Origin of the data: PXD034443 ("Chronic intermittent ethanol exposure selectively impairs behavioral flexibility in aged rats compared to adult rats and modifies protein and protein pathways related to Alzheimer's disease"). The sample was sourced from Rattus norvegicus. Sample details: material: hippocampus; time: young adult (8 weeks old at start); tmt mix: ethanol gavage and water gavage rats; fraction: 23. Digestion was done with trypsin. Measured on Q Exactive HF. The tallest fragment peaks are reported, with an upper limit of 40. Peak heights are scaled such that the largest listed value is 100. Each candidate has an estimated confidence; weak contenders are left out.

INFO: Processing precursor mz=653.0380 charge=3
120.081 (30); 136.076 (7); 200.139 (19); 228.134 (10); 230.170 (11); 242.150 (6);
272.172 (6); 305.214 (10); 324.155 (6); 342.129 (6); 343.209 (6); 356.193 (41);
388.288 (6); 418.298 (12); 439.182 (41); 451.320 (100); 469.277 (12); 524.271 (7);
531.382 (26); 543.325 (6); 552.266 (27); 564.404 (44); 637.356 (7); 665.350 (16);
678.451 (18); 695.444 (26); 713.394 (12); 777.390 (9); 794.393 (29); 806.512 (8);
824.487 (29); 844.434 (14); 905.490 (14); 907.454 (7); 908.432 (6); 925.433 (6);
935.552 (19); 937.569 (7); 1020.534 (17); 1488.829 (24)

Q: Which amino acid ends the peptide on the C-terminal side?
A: Residue: lysine (K).

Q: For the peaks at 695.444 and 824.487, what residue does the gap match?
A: The peaks are 129.043 apart, matching glutamate (E) with residue mass 129.043.

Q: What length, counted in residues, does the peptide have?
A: The peptide is 14 residues long.

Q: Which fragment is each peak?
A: 200.139 [a(2)]; 228.134 [b(2)]; 242.150 [int. LQ]; 305.214 [whole tag]; 324.155 [int. PPE]; 342.129 [int. PED]; 356.193 [b(3)]; 439.182 [int. PPED]; 451.320 [y(1)]; 469.277 [b(4)]; 552.266 [int. PPEDL]; 564.404 [y(2)]; 665.350 [int. PPEDLI]; 695.444 [y(3)]; 824.487 [y(4)]; 907.454 [b(8)]; 937.569 [y(5)]; 1020.534 [b(9)]; 1488.829 [y(10)]

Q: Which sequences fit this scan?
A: NLQIPPEDLIEMLK(tmtpro)
Confidence in the match: 0.99

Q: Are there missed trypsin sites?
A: Missed cleavages: none.

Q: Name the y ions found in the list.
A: y1, y2, y3, y4, y5 and y10.

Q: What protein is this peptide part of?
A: Secretogranin-2 (Scg2, P10362), residues 359 to 372.